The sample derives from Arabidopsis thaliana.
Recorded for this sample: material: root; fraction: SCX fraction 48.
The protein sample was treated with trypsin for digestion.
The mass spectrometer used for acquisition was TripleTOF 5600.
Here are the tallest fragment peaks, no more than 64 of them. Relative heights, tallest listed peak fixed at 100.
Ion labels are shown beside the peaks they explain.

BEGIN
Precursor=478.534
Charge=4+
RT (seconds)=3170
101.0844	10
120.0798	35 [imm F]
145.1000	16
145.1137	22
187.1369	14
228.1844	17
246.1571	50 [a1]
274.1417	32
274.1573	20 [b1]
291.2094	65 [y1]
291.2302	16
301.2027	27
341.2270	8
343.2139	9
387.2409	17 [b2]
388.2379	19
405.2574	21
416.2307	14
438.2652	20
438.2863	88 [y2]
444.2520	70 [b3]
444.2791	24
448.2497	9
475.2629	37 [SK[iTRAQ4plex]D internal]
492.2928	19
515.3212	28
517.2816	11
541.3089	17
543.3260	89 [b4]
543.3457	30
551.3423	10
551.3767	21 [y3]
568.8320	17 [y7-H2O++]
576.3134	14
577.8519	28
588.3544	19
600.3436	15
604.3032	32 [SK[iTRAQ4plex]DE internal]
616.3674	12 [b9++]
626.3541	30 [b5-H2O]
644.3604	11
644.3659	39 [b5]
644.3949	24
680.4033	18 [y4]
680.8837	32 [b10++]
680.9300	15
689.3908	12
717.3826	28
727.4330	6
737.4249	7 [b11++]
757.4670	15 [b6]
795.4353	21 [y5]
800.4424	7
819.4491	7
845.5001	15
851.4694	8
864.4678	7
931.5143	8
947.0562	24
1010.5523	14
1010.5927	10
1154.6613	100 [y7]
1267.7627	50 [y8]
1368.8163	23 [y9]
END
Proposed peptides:
  [iTRAQ4plex]-ELGVTLSK[iTRAQ4plex]DEIFK[iTRAQ4plex], 99%
Mods: an iTRAQ 4-plex tag on the N-terminus, an iTRAQ 4-plex tag on K8 and an iTRAQ 4-plex tag on K13
Intensity explained: 57%
Backbone bonds with an ion: 11 of 12
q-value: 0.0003
Neutral mass: 1910.107 Da
Order not fixed by the main ion series: S7-K8